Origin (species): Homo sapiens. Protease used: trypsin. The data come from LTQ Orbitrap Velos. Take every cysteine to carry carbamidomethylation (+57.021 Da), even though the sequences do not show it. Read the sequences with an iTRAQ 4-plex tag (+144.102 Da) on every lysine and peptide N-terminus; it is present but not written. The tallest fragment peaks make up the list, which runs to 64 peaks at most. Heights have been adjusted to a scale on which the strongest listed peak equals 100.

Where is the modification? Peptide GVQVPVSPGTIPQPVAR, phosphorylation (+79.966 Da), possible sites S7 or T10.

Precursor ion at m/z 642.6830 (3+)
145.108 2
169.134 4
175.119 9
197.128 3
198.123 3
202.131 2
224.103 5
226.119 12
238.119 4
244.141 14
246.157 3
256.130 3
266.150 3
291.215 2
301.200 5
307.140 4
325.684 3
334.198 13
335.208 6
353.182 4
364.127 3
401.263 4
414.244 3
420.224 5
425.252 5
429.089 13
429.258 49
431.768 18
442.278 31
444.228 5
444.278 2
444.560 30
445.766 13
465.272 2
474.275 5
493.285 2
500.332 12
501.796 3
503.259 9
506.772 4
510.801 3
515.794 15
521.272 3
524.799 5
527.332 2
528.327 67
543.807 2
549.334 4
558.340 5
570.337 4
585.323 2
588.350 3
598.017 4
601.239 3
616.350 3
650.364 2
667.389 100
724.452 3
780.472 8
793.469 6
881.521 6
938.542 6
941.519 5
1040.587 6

The modified residue is S7: GVQVPVS[+79.9663]PGTIPQPVAR. Agreement with y8 at 881.521 and y9 at 938.542 is found for S7 but not for T10.

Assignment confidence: 99%
Fragment assignments: 145.11 = intact tag; 169.13 = int VP-CO; 175.12 = y1; 197.13 = int VP; 198.12 = int PQ-CO; 202.13 = b1; 226.12 = int PQ; 238.12 = int PGT-H2O; 246.16 = y2; 256.13 = int PGT; 301.20 = b2; 325.68 = y6-NH3(2+); 334.20 = y6(2+); 364.13 = int PVS[+79.9663]; 401.26 = a3; 425.25 = y4-NH3; 429.26 = b3; 442.28 = y4; 493.29 = int PQPVA; 500.33 = a4; 528.33 = b4; 570.34 = y5; 650.36 = y6-NH3; 667.39 = y6; 724.45 = b6; 780.47 = y7; 793.47 = b7-H3PO4; 881.52 = y8; 938.54 = y9